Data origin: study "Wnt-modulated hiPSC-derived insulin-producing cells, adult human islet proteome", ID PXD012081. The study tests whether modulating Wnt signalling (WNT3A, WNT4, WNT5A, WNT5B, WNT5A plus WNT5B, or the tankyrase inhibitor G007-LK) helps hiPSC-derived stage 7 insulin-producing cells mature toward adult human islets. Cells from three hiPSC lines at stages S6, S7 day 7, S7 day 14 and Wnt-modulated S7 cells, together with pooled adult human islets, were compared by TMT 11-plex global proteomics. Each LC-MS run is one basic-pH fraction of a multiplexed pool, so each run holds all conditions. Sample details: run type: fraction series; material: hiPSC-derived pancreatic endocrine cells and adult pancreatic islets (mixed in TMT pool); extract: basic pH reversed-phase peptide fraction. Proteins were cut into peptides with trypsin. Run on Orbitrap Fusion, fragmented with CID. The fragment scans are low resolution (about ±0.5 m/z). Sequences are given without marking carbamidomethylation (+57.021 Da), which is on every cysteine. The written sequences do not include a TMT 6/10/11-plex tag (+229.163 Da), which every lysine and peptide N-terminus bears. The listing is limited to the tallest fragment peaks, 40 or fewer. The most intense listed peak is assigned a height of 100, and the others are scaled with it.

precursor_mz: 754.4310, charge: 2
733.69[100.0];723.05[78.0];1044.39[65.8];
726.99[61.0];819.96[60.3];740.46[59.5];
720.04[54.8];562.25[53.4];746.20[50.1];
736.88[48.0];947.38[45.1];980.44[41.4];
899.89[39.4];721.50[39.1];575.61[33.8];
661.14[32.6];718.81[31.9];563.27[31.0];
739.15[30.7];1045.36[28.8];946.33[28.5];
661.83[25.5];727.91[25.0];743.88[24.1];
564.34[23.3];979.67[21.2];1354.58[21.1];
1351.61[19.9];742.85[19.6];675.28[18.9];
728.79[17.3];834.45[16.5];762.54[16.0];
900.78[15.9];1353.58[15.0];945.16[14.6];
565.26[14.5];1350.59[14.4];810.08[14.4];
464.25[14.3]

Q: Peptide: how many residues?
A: 10 amino acid residues.

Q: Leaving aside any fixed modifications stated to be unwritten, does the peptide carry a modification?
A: No, nothing to report.

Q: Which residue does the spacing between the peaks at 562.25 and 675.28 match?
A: A gap of 113.03 fits leucine or isoleucine (L/I), residue mass 113.08.

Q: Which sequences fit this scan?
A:
* CGDILGVTSK (firm, 98%)

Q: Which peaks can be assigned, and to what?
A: y5 = 720.04; y7 = 946.33; b3 = 562.25; b4 = 675.28

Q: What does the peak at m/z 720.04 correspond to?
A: Ion: y5. m/z: 720.04. Corresponds to the last 5 residues (GVTSK), charge 1+.

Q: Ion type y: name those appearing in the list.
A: y5 and y7.